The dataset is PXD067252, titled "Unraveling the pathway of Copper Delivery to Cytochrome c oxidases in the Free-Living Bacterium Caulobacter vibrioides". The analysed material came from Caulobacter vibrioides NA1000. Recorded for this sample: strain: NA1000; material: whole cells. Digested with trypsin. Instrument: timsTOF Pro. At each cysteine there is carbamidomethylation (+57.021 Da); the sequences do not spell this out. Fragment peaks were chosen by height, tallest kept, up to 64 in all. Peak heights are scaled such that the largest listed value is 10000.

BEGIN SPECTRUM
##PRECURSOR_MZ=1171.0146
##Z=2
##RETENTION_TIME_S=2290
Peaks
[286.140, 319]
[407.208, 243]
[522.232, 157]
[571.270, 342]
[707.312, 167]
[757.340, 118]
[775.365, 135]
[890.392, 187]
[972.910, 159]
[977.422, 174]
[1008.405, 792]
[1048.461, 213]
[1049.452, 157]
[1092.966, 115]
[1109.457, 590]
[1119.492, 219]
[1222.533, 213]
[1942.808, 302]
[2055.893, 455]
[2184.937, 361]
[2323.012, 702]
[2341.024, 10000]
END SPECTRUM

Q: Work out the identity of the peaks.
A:
- b3, 286.140
- y3, 407.208
- y4, 522.232
- b6, 571.270
- y6, 707.312
- b8-H2O, 757.340
- b8, 775.365
- b9, 890.392
- b10, 977.422
- y9, 1008.405
- b11, 1048.461
- y21++, 1092.966
- y10, 1109.457
- b12, 1119.492
- y11, 1222.533
- y19, 1942.808
- y20, 2055.893
- y21, 2184.937
- prec, 2341.024

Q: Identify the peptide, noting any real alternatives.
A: {"GVEIGDGFDSAALTGEDNADTMR": "99%"}